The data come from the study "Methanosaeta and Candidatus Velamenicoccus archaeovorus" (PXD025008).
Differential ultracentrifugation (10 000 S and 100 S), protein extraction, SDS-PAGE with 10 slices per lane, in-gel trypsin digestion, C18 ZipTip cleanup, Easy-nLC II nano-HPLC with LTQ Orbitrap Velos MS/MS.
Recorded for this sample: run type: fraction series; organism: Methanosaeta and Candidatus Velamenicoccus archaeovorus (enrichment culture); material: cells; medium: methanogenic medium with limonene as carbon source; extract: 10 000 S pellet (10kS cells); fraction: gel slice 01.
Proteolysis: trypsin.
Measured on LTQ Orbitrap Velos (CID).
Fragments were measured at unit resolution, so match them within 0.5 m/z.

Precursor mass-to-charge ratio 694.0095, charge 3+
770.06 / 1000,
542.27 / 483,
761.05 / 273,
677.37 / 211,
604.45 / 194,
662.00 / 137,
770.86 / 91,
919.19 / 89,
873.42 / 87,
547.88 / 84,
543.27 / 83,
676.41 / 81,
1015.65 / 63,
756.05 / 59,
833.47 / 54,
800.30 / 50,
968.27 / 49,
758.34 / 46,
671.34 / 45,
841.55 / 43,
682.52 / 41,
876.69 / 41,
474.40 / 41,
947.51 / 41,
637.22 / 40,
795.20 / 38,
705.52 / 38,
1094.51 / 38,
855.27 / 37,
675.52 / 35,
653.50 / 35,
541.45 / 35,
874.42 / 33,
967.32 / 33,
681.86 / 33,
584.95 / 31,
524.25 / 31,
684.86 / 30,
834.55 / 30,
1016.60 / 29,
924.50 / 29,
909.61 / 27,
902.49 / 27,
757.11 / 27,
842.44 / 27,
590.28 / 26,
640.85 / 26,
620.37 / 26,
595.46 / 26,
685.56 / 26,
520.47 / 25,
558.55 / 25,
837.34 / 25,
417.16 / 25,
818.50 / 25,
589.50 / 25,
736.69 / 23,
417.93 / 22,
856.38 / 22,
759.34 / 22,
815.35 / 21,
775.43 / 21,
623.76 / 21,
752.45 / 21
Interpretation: RPDGQVFFFLDSEPPNSK, 99%
Error: +0.2 ppm
Precursor neutral mass: 2079.007 Da
Residues the ladder does not order: R1-F7, P14-K18
Ions assigned:
- 524.25: y5-18
- 542.27: y5
- 543.27: y5 iso1
- 547.88: b9(2+)
- 604.45: b10(2+)
- 640.85: y11(2+)
- 662.00: b11(2+)
- 671.34: y6
- 758.34: y7
- 759.34: y7 iso1
- 761.05: b13-18(2+)
- 770.06: b13(2+)
- 800.30: b7
- 873.42: y8
- 874.42: y8 iso1
- 947.51: b8
- 1094.51: b9